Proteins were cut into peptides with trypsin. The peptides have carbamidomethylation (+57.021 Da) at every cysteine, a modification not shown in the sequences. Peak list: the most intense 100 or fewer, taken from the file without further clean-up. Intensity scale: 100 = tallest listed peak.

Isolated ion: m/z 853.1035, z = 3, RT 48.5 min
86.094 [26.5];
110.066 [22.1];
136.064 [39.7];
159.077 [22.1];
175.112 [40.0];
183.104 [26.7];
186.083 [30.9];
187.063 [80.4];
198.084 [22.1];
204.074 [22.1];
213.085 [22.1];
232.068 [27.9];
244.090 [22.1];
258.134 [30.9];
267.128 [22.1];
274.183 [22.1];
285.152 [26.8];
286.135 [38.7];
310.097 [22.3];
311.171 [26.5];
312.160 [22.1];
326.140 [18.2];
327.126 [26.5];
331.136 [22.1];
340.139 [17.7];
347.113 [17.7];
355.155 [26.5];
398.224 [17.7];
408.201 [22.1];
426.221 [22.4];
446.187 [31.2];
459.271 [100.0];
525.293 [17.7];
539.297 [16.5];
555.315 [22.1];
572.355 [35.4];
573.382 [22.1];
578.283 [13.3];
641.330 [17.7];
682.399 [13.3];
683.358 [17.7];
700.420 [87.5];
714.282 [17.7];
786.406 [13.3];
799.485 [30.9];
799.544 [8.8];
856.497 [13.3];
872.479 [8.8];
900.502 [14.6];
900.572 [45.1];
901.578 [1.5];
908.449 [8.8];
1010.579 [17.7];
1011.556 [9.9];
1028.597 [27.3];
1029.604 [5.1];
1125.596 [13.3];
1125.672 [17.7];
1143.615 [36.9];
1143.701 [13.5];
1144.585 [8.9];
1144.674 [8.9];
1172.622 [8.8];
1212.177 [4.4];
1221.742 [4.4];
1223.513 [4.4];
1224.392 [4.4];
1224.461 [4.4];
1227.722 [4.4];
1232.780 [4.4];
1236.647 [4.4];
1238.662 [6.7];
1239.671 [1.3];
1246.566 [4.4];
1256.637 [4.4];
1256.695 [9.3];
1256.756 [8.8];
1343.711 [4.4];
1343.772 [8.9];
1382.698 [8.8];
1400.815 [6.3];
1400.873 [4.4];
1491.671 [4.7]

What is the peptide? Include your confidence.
{"GEVVNAACAVDAGSIDQTVQLGQVR": "99%"}

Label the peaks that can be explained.
y4: 459.271
y6: 700.420
b3: 286.135
y10: 1143.615
y5: 572.355
y7: 799.485
y9: 1028.597
internal-VNA: 285.152
immonium L/I: 86.094
y5-NH3: 555.315
a2: 159.077
internal-DAG: 244.090
y2: 274.183
b7: 641.330
y9-H2O: 1010.579
y8: 900.502
y10-H2O: 1125.596
y9-NH3: 1011.556
y11: 1256.695
y13-H2O: 1382.698
y11-H2O: 1238.662
y9 isotope: 1029.604
y12: 1343.711
y11-H2O isotope: 1239.671

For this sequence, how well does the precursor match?
The mass error is +11.1 ppm, as the calculated m/z is 853.0940.